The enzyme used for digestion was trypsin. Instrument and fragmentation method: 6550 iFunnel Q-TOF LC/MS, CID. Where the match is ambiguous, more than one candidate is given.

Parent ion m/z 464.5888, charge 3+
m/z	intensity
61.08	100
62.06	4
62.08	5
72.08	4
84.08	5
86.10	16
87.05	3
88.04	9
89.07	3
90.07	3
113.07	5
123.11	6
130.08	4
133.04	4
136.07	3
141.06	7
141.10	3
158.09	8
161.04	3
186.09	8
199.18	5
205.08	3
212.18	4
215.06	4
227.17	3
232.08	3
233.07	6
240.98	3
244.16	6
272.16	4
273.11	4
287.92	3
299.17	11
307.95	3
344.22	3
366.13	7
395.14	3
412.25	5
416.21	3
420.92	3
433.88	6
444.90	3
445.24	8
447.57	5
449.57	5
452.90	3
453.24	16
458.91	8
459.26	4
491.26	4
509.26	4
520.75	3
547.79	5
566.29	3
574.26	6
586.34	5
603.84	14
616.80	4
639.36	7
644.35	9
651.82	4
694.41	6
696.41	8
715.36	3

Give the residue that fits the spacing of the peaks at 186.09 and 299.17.
The gap equals 113.08 and corresponds to leucine or isoleucine (L/I), which has a residue mass of 113.08.

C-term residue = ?
K, lysine.

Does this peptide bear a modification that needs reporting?
No, there is none to report.

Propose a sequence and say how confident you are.
NALIQHEWRPK
Estimated probability: 95%
Runners-up: none

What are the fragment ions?
86.10 imm. L/I
158.09 a2
186.09 b2
244.16 y2
299.17 b3
412.25 b4
458.91 precursor-NH3³⁺
566.29 b9-NH3²⁺
586.34 y4
603.84 y9²⁺
639.36 y10²⁺